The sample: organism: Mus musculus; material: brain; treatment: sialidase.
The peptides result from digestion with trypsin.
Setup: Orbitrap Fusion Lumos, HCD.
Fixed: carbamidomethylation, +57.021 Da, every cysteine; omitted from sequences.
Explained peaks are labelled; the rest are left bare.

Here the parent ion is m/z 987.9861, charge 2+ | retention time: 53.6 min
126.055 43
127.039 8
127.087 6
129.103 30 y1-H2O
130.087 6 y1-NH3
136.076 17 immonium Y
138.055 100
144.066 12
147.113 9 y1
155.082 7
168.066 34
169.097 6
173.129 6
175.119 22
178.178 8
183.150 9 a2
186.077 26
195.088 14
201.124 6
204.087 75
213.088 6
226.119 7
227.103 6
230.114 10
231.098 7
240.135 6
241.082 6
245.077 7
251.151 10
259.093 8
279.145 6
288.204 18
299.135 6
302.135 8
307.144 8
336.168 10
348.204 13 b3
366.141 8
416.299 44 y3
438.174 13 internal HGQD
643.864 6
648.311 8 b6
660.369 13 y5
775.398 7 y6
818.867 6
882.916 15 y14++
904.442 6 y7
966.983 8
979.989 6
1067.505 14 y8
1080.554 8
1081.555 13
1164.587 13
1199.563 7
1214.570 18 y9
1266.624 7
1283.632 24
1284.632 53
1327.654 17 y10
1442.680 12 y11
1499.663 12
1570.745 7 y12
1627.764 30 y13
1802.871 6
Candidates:
1. PLHGQDLFYEDEDLRK: high, 99%
Mods: none | Elemental formula: C88H131N23O29 | Monoisotopic mass: 1973.9483 Da | Mass error: +4.7 ppm | Share of listed intensity explained: 30% | Bonds covered: 12 of 15 | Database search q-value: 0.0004 | Peptide ends: one end was not made by the enzyme | Residues the ladder does not order: P1-L2, E12-D13, L14-R15